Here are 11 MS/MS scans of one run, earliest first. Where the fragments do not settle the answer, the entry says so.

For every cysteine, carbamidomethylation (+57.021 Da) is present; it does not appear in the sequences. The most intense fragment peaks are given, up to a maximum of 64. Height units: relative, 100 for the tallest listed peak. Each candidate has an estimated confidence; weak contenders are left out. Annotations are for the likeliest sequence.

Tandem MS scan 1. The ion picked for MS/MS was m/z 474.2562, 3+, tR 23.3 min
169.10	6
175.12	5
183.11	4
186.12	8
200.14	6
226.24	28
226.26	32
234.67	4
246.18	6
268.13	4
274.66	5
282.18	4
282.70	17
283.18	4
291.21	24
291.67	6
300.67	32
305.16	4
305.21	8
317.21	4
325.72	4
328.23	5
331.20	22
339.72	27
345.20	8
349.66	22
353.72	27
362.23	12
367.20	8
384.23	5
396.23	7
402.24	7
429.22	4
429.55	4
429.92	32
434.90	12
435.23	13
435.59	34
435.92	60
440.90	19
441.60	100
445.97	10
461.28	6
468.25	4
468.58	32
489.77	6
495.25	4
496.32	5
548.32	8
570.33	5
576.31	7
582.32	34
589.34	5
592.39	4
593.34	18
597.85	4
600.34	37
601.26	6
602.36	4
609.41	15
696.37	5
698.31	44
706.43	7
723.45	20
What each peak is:
246.18  y2
601.26  y5
698.31  y6
349.66  y6^2
200.14  b2
328.23  b3
496.32  b5
609.41  b6
305.21  b6^2
723.45  b7
362.23  b7^2
461.28  b9^2
402.24  y4-H3PO4
600.34  y6-H3PO4
300.67  y6-H3PO4^2
597.85  y12-H3PO4^2
183.11  b2-NH3
592.39  b6-NH3
706.43  b7-NH3
353.72  b7-NH3^2
441.60  parent-H3PO4^3
468.25  parent-H2O^3
468.58  parent-NH3^3
169.10  internal PA
282.18  internal PAL
396.23  internal PALN
ID: KAKPALNPTSS(ph)VK
Match probability: 65%
Other possibilities: KAKPALNPTS(ph)SVK (35%)
Same sequence; the site is what is uncertain.

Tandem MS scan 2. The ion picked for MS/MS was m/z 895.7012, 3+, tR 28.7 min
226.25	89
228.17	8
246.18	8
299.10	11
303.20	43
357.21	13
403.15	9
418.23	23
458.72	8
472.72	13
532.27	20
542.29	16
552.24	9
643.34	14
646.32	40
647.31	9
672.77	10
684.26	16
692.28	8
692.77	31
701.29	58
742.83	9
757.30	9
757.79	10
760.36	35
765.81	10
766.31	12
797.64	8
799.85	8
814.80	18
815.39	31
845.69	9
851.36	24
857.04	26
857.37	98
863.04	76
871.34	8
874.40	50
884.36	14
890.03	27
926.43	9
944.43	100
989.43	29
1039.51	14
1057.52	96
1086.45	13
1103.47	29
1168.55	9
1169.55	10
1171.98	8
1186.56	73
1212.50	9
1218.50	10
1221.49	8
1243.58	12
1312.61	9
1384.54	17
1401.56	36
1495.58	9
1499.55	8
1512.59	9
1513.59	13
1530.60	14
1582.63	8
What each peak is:
246.18  y2
303.20  y3
418.23  y4
532.27  y5
646.32  y6
760.36  y7
874.40  y8
989.43  y9
1103.47  y10
552.24  y10^2
1218.50  y11
1499.55  y14
814.80  y15^2
871.34  y16^2
228.17  b2
357.21  b3
542.29  b5
643.34  b6
815.39  b8
944.43  b9
472.72  b9^2
1057.52  b10
1186.56  b11
1243.58  b12
1582.63  b15
857.37  y8-NH3
1086.45  y10-NH3
672.77  y13-H3PO4^2
1401.56  y14-H3PO4
701.29  y14-H3PO4^2
1530.60  y15-H3PO4
765.81  y15-H3PO4^2
926.43  b9-H2O
1039.51  b10-H2O
1168.55  b11-H2O
1312.61  b13-H3PO4
742.83  b15-H3PO4^2
799.85  b16-H3PO4^2
863.04  parent-H3PO4^3
890.03  parent-NH3^3
403.15  internal TGDE
766.31  y15-H3PO4^2 iso1
1169.55  b11-H2O iso1
ID: KVEGQTGDEIEGS(ph)GDNDNNNNDGVK
Match probability: 99%

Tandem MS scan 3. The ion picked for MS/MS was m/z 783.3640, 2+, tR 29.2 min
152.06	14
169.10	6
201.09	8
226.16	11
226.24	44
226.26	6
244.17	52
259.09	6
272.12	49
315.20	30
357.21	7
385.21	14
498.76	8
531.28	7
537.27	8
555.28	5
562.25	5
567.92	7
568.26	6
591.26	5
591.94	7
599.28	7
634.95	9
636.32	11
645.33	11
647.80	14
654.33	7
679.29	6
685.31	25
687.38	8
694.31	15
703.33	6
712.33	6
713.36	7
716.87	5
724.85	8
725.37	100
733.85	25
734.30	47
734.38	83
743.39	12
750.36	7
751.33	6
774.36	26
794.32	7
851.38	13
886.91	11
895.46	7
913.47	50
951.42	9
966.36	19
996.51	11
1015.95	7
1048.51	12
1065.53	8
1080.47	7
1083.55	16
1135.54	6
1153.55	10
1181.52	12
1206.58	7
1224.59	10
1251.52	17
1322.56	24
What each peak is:
244.17  y2
315.20  y3
531.28  y5
687.38  y6
913.47  y8
1181.52  y10
591.26  y10^2
647.80  y11^2
712.33  y12^2
272.12  b3
385.21  b4
1251.52  b11
1322.56  b12
226.16  y2-H2O
895.46  y8-H2O
996.51  y9-H3PO4
498.76  y9-H3PO4^2
1083.55  y10-H3PO4
703.33  y12-H2O^2
555.28  b6-H3PO4
1153.55  b11-H3PO4
1224.59  b12-H3PO4
357.21  a4
734.38  parent-H3PO4^2
774.36  parent-H2O^2
169.10  internal AP
201.09  internal AE
599.28  internal PERTD
ID: AAEIST(ph)PERTDAPK
Match probability: 98%

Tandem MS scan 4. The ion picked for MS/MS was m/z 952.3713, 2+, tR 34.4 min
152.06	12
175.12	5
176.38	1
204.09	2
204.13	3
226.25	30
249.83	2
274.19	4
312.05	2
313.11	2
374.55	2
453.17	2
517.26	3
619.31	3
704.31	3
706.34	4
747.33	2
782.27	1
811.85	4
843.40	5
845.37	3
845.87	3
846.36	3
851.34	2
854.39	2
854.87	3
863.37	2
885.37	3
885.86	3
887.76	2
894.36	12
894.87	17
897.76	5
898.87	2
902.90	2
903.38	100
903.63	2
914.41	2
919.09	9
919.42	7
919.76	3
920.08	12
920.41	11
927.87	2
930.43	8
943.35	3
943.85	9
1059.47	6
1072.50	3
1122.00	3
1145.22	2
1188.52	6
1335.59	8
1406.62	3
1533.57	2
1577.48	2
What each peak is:
175.12  y1
274.19  y2
619.31  y5
706.34  y6
843.40  y7
930.43  y8
1059.47  y9
1188.52  y10
1335.59  y11
1406.62  y12
747.33  y13^2
811.85  y14^2
846.36  y15-H3PO4^2
313.11  b3-H3PO4
903.38  parent-H3PO4^2
943.85  parent-NH3^2
ID: NS(ph)ESAFEESHSSEEVR
Match probability: 99%

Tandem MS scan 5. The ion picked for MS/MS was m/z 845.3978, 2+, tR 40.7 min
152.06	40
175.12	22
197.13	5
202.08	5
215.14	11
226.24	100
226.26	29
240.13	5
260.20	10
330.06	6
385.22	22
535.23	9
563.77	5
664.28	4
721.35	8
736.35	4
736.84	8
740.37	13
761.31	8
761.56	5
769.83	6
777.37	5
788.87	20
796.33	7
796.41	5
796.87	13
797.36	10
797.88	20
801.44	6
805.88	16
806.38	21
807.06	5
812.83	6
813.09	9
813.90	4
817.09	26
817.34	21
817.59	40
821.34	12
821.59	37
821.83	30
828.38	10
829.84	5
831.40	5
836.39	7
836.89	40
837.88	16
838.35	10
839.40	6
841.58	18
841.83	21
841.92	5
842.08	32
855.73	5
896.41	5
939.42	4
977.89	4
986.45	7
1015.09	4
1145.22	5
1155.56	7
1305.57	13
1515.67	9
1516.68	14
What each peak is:
175.12  y1
535.23  y4
664.28  y5
1305.57  y11
385.22  b3
1155.56  b10
1515.67  b13
836.39  parent-H2O^2
836.89  parent-NH3^2
1516.68  b13 iso1
ID: RIDTQVSPEEMNDR
Match probability: 90%

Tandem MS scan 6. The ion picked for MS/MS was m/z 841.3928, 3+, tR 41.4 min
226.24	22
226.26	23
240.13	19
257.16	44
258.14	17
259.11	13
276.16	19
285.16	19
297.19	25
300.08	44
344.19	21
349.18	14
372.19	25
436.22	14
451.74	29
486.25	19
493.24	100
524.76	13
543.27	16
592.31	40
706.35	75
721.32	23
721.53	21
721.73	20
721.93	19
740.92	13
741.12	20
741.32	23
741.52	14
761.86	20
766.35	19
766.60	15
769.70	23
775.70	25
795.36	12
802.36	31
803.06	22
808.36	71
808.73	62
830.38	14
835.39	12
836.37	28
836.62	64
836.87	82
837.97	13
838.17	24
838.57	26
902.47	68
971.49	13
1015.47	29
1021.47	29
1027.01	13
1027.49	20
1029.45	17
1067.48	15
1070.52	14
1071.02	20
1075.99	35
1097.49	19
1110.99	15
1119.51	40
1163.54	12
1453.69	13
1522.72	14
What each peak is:
349.18  y3
436.22  y4
493.24  y5
592.31  y6
706.35  y7
902.47  y9
451.74  y9^2
1075.99  y22^2
1119.51  y23^2
285.16  b4
372.19  b5
1453.69  b17
1015.47  b22^2
971.49  y10-H3PO4
486.25  y10-H3PO4^2
543.27  y11-H3PO4^2
1027.01  y22-H3PO4^2
1067.48  y22-NH3^2
1070.52  y23-H3PO4^2
1110.99  y23-NH3^2
1522.72  b18-H3PO4
761.86  b18-H3PO4^2
257.16  a4
344.19  a5
808.73  parent-H3PO4^3
835.39  parent-H2O^3
240.13  internal GIS-H2O
258.14  internal GIS
297.19  internal PAK
1071.02  y23-H3PO4^2 iso1
ID: GGGISPAKPTNTGGGSNS(ph)PVNVGSSSR
Match probability: 85%

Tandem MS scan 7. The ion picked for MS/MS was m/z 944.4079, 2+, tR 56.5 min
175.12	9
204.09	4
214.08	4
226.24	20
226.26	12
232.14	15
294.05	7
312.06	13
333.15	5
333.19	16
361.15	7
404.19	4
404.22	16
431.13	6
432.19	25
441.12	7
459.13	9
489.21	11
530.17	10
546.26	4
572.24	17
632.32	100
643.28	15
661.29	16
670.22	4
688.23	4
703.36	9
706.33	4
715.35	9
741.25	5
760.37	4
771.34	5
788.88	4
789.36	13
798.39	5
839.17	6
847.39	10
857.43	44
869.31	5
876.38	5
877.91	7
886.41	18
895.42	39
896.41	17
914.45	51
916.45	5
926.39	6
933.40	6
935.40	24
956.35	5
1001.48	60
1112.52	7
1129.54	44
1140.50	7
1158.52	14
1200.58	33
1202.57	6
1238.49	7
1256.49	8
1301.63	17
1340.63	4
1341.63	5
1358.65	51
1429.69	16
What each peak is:
175.12  y1
232.14  y2
333.19  y3
404.22  y4
632.32  y6
703.36  y7
760.37  y8
857.43  y9
914.45  y10
1001.48  y11
1129.54  y12
1200.58  y13
1301.63  y14
1358.65  y15
1429.69  y16
715.35  y16^2
788.88  y17^2
312.06  b3
459.13  b4
530.17  b5
688.23  b7
1256.49  b14
1112.52  y12-NH3
1341.63  y15-NH3
706.33  y16-H2O^2
214.08  b3-H3PO4
294.05  b3-H2O
361.15  b4-H3PO4
441.12  b4-H2O
432.19  b5-H3PO4
489.21  b6-H3PO4
670.22  b7-H2O
661.29  b8-H3PO4
741.25  b8-H2O
789.36  b9-H3PO4
869.31  b9-H2O
876.38  b10-H3PO4
956.35  b10-H2O
933.40  b11-H3PO4
1158.52  b14-H3PO4
1238.49  b14-H2O
431.13  a4
895.42  parent-H3PO4^2
935.40  parent-H2O^2
ID: SGS(ph)FAGTAQSGPGAPMATGR
Match probability: 55%
Other possibilities: S(ph)GSFAGTAQSGPGAPMATGR (45%)
Same sequence; the site is what is uncertain.

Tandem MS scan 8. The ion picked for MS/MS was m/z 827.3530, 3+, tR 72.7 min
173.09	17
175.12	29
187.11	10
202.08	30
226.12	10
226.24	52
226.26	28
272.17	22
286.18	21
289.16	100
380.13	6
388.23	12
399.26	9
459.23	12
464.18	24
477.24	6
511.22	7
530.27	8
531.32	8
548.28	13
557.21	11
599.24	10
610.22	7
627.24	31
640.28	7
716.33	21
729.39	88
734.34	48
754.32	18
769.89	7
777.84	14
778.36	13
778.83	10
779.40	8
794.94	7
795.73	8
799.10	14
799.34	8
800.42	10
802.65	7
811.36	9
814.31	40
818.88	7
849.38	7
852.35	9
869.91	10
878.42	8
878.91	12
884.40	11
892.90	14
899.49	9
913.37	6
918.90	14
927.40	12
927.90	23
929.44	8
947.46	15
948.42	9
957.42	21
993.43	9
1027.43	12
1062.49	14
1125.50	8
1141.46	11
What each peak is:
175.12  y1
557.21  y5
814.31  y8
913.37  y9
1027.43  y11
1141.46  y12
927.40  y19^2
202.08  b2
464.18  b4
627.24  b5
852.35  b7
459.23  y5-H3PO4
530.27  y6-H3PO4
716.33  y8-H3PO4
929.44  y11-H3PO4
878.42  y19-H3PO4^2
918.90  y19-NH3^2
610.22  b5-NH3
599.24  a5
878.91  y19-H3PO4^2 iso1
927.90  y19^2 iso1
ID: SNFDYPQSESLANGGVGEAGGTS(ph)R
Match probability: 65%
Other possibilities: SNFDYPQSESLANGGVGEAGGT(ph)SR (25%)
Same sequence; the site is what is uncertain.

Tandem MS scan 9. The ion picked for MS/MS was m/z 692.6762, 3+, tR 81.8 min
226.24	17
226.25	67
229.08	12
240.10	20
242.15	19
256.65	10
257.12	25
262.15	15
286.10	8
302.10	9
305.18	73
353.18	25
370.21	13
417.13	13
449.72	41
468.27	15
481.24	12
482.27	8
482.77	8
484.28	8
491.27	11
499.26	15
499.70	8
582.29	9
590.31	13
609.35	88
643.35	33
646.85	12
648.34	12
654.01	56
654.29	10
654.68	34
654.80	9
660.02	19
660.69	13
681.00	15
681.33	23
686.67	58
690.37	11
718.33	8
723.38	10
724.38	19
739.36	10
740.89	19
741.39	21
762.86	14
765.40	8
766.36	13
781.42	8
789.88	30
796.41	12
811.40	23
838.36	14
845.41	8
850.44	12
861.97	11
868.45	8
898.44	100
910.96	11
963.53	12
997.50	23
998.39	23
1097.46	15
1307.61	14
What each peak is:
262.15  y2
256.65  y4^2
609.35  y5
305.18  y5^2
724.38  y6
811.40  y7
898.44  y8
449.72  y8^2
997.50  y9
499.26  y9^2
739.36  y13^2
789.88  y14^2
257.12  b2
370.21  b3
590.31  y11-H3PO4^2
646.85  y12-H3PO4^2
690.37  y13-H3PO4^2
740.89  y14-H3PO4^2
240.10  b2-NH3
353.18  b3-NH3
481.24  b4-NH3
582.29  b5-NH3
781.42  b7-H2O
868.45  b8-H3PO4
660.02  parent-H3PO4^3
686.67  parent-H2O^3
242.15  internal QL
741.39  y14-H3PO4^2 iso1
ID: QQLQTSLS(ph)LVSSDPHLSR
Match probability: 98%

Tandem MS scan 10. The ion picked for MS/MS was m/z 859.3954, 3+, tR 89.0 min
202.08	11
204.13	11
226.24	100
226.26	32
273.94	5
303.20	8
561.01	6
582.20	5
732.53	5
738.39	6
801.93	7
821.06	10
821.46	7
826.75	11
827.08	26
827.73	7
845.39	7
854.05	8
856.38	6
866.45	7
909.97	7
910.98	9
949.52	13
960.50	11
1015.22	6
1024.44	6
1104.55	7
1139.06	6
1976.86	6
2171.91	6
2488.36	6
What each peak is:
204.13  y2
303.20  y3
821.46  y7
949.52  y8
801.93  y13^2
866.45  y14^2
909.97  y15^2
960.50  y16^2
1104.55  y19^2
202.08  b2
1139.06  y20-H3PO4^2
ID: SNS(ph)SNSTSEKPEWLQQYNLVGK
Match probability: 60%
Other possibilities: SNSS(ph)NSTSEKPEWLQQYNLVGK (15%); SNSSNS(ph)TSEKPEWLQQYNLVGK (10%)
Same sequence; the site is what is uncertain.

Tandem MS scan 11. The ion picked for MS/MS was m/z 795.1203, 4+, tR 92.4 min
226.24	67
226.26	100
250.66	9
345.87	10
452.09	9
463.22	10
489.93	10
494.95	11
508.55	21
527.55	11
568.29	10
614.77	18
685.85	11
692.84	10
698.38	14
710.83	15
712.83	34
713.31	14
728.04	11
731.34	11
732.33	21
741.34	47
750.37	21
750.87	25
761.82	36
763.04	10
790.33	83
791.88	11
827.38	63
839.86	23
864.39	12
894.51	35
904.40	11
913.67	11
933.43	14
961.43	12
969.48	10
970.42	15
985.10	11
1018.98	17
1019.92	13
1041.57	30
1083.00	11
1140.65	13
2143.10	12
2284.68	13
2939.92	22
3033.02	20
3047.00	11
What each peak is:
463.22  y4
864.39  y8
761.82  y14^2
790.33  y15^2
839.86  y16^2
904.40  y17^2
827.38  y23^3
698.38  b6
894.51  b8
1041.57  b9
1140.65  b10
685.85  b12^2
750.37  b13^2
614.77  y12-H3PO4^2
712.83  y14-H3PO4^2
741.34  y15-H3PO4^2
970.42  y19-H3PO4^2
750.87  b13^2 iso1
ID: LLAERDPVFVDDEVGPVGS(ph)THGQTDSSNR
Match probability: 55%
Other possibilities: LLAERDPVFVDDEVGPVGST(ph)HGQTDSSNR (25%)
Same sequence; the site is what is uncertain.

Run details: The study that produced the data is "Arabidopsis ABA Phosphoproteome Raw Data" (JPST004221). Sample species: Arabidopsis thaliana. Experimental condition: strain: Col-0; genotype: wild type; material: root; treatment: abscisic acid (ABA); dose: 50 µM; time: 0 min; extract: phosphopeptide enrichment (HAMMOC). For digestion, trypsin was used. Spectra were acquired by HCD fragmentation; the instrument was Q Exactive.